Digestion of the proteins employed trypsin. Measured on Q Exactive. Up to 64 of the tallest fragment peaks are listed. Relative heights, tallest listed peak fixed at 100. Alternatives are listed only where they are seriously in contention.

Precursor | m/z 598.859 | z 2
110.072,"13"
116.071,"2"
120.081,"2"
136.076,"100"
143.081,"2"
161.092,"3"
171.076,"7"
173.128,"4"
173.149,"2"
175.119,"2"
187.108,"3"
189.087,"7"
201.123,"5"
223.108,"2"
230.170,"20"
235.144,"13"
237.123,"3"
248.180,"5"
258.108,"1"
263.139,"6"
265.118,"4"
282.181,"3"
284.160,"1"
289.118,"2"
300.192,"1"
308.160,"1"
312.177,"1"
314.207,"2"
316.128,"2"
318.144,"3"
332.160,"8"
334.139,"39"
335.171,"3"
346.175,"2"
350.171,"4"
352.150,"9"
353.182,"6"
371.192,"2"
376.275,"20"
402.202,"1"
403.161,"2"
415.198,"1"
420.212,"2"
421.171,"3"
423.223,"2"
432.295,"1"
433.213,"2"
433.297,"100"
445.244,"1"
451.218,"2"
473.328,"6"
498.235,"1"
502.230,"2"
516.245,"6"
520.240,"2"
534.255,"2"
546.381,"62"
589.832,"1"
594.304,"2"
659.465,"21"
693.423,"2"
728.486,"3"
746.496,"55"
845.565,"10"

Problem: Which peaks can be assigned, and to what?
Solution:
m/z 376.275: y1 +K(tmt)
m/z 433.297: y2 +G
m/z 546.381: y3 +L
m/z 659.465: y4 +L
m/z 746.496: y5 +S
m/z 845.565: y6 +V
m/z 189.087: b2 +ST
m/z 352.150: b3 +Y
m/z 451.218: b4 +V
m/z 728.486: y5-18
m/z 171.076: b2-18
m/z 334.139: b3-18
m/z 520.240: b5-18
m/z 161.092: a2
m/z 423.223: a4
m/z 173.128: int. SL-28
m/z 187.108: int. VS
m/z 201.123: int. SL
m/z 235.144: int. YV-28
m/z 237.123: int. TY-28
m/z 263.139: int. YV
m/z 265.118: int. TY
m/z 282.181: int. VSL-18
m/z 300.192: int. VSL
m/z 314.207: int. SLL
m/z 332.160: int. YVS-18
m/z 350.171: int. YVS
m/z 136.076: Imm-Y
m/z 230.170: intact tag

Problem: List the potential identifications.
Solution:
* STYVSLLGK(tmt), firm, 99%

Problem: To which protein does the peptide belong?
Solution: Farnesyl diphosphate synthase (G0X55_09735, A0A6G4QPG6), residues 243 to 251 (not unique: other genes encoding it, 4).

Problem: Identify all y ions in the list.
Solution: y1, y2, y3, y4, y5 and y6.

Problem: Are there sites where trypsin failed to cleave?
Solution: None were missed.